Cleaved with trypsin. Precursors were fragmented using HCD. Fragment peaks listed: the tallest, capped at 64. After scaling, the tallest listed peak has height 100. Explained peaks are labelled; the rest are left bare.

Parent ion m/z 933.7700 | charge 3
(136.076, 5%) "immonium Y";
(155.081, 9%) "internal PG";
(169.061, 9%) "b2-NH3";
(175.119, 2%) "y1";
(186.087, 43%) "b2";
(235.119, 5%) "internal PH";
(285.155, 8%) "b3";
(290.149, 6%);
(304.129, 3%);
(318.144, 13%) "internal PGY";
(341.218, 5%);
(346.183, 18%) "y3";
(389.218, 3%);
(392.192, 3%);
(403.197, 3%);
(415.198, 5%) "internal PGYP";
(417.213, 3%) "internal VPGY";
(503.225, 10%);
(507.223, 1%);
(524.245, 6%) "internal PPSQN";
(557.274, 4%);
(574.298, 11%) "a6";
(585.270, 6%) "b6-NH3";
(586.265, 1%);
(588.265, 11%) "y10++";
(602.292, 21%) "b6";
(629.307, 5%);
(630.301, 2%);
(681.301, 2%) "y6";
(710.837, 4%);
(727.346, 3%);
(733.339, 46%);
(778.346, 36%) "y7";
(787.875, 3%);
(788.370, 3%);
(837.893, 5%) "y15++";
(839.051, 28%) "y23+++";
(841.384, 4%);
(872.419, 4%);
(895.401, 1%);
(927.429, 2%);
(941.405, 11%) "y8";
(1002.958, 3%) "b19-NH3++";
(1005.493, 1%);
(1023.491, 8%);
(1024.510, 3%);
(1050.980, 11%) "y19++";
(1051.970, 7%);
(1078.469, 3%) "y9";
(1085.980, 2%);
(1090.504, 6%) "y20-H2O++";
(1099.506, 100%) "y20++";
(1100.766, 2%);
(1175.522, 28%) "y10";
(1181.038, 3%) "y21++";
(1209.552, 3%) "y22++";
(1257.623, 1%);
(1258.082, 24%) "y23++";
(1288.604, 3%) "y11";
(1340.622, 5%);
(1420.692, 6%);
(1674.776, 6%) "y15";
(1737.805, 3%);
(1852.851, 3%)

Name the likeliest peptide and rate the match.
- GQVPGYPPSQNPGMTLPHYPYGDGNR, 99%